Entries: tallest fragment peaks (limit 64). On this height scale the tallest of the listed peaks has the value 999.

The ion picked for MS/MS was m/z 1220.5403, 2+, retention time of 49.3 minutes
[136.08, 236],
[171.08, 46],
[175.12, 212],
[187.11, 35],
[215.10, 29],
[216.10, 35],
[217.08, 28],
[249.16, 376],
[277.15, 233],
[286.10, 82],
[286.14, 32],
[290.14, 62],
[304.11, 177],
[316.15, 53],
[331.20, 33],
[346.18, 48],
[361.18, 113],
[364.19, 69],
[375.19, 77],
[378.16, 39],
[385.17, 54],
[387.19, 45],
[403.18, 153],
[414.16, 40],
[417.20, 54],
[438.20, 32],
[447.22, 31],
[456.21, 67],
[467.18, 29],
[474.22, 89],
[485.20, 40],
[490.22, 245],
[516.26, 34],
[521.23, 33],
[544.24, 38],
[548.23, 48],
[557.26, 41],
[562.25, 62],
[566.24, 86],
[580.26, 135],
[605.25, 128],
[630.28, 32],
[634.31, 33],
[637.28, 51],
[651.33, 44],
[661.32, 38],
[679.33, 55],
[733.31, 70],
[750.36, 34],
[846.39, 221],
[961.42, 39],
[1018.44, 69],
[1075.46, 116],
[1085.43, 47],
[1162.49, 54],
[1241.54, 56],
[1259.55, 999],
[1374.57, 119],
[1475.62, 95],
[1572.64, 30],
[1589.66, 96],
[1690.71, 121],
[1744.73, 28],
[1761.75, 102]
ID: YISTDVATNTDPSGGDLQDEADR (confidence 99%)
Modified residues: none
Calculated mass: 2439.0674 Da
Explained intensity: 85%
Bonds covered: 20 of 22
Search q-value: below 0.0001
Observed mass: 2439.066 Da
Order not shown by the fragments: Y1-I2, T4-D5
Explained peaks:
[136.08, 236] imm Y,
[171.08, 46] ?,
[175.12, 212] y1,
[187.11, 35] internal DV-CO,
[215.10, 29] internal DV,
[216.10, 35] internal TN,
[217.08, 28] internal TD,
[249.16, 376] a2,
[277.15, 233] b2,
[286.10, 82] internal STD-H2O,
[286.14, 32] internal DVA,
[290.14, 62] y2,
[304.11, 177] internal STD,
[316.15, 53] internal TDV,
[331.20, 33] ?,
[346.18, 48] b3-H2O,
[361.18, 113] y3,
[364.19, 69] b3,
[375.19, 77] ?,
[378.16, 39] ?,
[385.17, 54] ?,
[387.19, 45] internal TDVA,
[403.18, 153] internal STDV,
[414.16, 40] internal PSGGD,
[417.20, 54] internal ISTD,
[438.20, 32] ?,
[447.22, 31] b4-H2O,
[456.21, 67] ?,
[467.18, 29] ?,
[474.22, 89] ?,
[485.20, 40] ?,
[490.22, 245] y4,
[516.26, 34] ?,
[521.23, 33] ?,
[544.24, 38] ?,
[548.23, 48] ?,
[557.26, 41] ?,
[562.25, 62] b5-H2O,
[566.24, 86] ?,
[580.26, 135] b5,
[605.25, 128] y5,
[630.28, 32] y12^2,
[634.31, 33] ?,
[637.28, 51] ?,
[651.33, 44] a6,
[661.32, 38] b6-H2O,
[679.33, 55] b6,
[733.31, 70] y6,
[750.36, 34] b7,
[846.39, 221] y7,
[961.42, 39] y8,
[1018.44, 69] y9,
[1075.46, 116] y10,
[1085.43, 47] ?,
[1162.49, 54] y11,
[1241.54, 56] y12-H2O,
[1259.55, 999] y12,
[1374.57, 119] y13,
[1475.62, 95] y14,
[1572.64, 30] y15-NH3,
[1589.66, 96] y15,
[1690.71, 121] y16,
[1744.73, 28] y17-NH3,
[1761.75, 102] y17

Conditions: The sample was sourced from Drosophila melanogaster. The enzyme used for digestion was trypsin. These are HCD spectra acquired on Q Exactive.